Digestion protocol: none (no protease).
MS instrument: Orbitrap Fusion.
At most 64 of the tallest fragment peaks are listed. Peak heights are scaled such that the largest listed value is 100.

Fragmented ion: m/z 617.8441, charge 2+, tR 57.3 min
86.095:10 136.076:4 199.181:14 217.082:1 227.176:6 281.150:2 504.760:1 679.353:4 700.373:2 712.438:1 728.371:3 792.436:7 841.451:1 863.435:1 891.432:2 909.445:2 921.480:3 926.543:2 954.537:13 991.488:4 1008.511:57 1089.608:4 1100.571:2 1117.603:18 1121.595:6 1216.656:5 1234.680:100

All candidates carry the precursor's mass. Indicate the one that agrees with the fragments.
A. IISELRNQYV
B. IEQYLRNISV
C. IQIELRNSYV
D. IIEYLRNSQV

Option: A; peptide: IISELRNQYV.

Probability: 99%
Peak identities:
86.10,L/I immonium
136.08,Y immonium
199.18,a_2
217.08,int(SE)
227.18,b_2
281.15,y_2
504.76,y_8++
679.35,y_5
712.44,b_6
792.44,y_6
921.48,y_7
926.54,a_8
954.54,b_8
991.49,y_8-NH3
1008.51,y_8
1089.61,a_9
1100.57,b_9-NH3
1117.60,b_9
1121.60,y_9
1234.68,precursor